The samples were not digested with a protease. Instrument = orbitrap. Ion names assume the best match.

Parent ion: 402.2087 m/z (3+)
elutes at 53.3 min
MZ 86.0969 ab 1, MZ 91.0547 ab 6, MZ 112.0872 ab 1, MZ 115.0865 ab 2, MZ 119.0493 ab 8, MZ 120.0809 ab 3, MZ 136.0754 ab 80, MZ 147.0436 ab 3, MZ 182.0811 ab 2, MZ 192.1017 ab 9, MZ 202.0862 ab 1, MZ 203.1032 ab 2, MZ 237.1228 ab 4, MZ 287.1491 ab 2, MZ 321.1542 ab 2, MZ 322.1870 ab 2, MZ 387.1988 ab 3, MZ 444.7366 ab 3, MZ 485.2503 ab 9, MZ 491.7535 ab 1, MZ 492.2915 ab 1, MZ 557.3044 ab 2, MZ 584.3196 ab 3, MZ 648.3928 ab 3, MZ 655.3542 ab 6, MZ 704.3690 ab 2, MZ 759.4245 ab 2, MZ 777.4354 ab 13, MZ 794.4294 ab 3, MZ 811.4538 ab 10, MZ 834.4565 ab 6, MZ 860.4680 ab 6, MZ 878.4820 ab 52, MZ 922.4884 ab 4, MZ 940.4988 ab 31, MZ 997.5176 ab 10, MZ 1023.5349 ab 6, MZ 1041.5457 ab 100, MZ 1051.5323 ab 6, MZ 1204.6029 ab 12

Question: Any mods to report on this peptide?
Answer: No, nothing to report.

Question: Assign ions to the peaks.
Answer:
  112.0872 immonium R-NH3
  120.0809 immonium F
  136.0754 immonium Y
  182.0811 y1
  237.1228 a2
  321.1542 y2-NH3
  387.1988 int(TER)
  485.2503 y3
  584.3196 y4
  655.3542 y5
  794.4294 y6-NH3
  811.4538 y6
  922.4884 y7-H2O
  940.4988 y7
  1023.5349 b8
  1041.5457 y8
  1204.6029 prec

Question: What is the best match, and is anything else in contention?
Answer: YTERAVFRY - secure

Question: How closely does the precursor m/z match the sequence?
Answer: The mass error is +0.5 ppm, as the calculated m/z is 402.2085.

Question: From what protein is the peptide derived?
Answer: Vacuolar protein sorting-associated protein 18 homolog (VPS18, Q9P253), residues 381 to 389.

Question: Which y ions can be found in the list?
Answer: y1, y3, y4, y5, y6, y7 and y8.

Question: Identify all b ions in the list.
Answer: b8.